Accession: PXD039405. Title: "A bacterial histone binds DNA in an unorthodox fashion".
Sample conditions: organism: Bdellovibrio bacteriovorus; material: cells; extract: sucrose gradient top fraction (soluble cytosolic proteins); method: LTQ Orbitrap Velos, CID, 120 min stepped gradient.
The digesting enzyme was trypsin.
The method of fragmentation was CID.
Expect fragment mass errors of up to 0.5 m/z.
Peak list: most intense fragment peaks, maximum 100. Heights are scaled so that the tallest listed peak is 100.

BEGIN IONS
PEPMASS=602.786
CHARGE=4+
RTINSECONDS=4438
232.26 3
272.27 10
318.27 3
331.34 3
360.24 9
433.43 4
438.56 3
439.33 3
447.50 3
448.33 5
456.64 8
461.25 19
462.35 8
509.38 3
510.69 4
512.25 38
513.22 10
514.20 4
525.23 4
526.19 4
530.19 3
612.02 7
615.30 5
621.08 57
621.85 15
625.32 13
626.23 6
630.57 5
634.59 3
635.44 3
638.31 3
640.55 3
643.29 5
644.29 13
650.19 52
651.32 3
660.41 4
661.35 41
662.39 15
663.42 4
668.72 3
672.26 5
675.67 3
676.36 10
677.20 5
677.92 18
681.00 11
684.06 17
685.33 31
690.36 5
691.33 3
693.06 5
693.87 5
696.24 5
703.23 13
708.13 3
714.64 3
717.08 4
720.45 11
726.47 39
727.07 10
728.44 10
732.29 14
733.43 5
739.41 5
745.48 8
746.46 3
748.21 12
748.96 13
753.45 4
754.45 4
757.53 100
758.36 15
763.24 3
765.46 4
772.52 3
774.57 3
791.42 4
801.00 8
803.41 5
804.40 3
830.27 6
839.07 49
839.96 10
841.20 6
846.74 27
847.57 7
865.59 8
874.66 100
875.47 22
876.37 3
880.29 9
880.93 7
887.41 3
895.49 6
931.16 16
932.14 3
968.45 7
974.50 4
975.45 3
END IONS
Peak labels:
y2 +GR 232.26
y3 +Q 360.24
y4 +T 461.25
y6 +IS 661.35
y7 +A 732.29
y8 +Y 895.49
y19+++ 676.36
b14++ 757.53
b15++ +Y 839.07
b16++ +A 874.66
b17++ +I 931.16
b20+++ +STQ 726.47
b9++ or y9++ 512.25
b11++ or b17+++ 621.08
y6-NH3 or b18-H2O+++ 644.29
b12++ or b18+++ 650.19
y4 isotope 462.35
y6 isotope 662.39
y7 isotope 733.43
Plausible peptides:
1) ERPDHSTAEAFGSQYAISTQGR	0.99
Elemental formula: C101H154N32O37 | Calculated mass: 2407.1153 Da | Matched intensity: 52% | Protein: Glutathione hydrolase proenzyme (ggt, Q6MHR2) | Taxon: Bdellovibrio bacteriovorus | Order taken from the database: E1-P3, D4-Q14, G21-R22